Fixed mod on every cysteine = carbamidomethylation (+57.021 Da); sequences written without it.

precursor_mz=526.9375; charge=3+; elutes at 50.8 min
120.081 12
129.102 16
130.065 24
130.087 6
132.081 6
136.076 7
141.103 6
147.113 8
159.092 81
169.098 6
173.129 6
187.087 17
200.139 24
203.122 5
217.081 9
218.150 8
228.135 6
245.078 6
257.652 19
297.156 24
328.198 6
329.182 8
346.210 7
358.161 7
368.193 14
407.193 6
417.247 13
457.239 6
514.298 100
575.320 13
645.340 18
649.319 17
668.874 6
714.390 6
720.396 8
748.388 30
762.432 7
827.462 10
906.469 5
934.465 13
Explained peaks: y1 +K = 147.11; y2 +A = 218.15; y3 +Q = 346.21; y4 +A = 417.25; y5 +P = 514.30; y5²⁺ = 257.65; y6 +M = 645.34; b3 +KYD = 407.19; b5 +LE = 649.32; b6 +V = 748.39; b7 +W = 934.47; y1-H2O = 129.10; y1-NH3 = 130.09; y2-H2O = 200.14; y3-H2O = 328.20; y3-NH3 = 329.18; y8-NH3²⁺ = 457.24; a6 = 720.40; a7 = 906.47; internal PA-CO = 141.10; internal PA = 169.10; internal PAQ = 297.16; internal DLE = 358.16; internal PAQA = 368.19; Y immonium = 136.08; W immonium = 159.09
Proposed peptide: KYDLEVWMPAQAK - near certain, 99%
Formula: C73H111N17O20S; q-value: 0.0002; Measured neutral mass: 1577.791 Da

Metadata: The sample: organism: Metallosphaera javensis; material: whole cells; treatment: none (host monoculture). Proteins were subjected to digestion with trypsin. How were the spectra acquired? On Orbitrap Exploris 480, using HCD.